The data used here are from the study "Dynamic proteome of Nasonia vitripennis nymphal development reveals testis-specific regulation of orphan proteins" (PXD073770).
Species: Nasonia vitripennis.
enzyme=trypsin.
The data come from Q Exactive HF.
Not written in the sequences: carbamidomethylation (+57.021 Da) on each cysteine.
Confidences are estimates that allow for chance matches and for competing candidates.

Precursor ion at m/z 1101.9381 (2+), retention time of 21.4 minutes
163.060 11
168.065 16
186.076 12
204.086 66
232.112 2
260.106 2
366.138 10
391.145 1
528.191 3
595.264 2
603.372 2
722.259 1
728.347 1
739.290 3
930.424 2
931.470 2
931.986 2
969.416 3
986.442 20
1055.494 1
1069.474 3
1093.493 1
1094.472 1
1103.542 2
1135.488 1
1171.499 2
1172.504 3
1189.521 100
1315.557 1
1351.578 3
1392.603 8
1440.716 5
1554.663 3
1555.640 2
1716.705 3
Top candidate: CVMAN(HexNAc2Hex5)YTK
Match probability: 90%
Modifications: an N-glycan of composition HexNAc2Hex5 on N5; Chemical formula: C87H143N13O48S2; Calculated mass: 2201.8590 Da; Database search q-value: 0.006
Explained peaks:
260.11  b2
391.15  b3
739.29  b6
722.26  b6-NH3
232.11  a2
168.07  HexNAc-2H2O oxonium
186.08  HexNAc-H2O oxonium
204.09  HexNAc oxonium
366.14  HexHexNAc oxonium
528.19  Hex2HexNAc oxonium
595.26  Y1++
986.44  Y0
1189.52  Y1
1392.60  Y2
1554.66  Y3
1716.71  Y4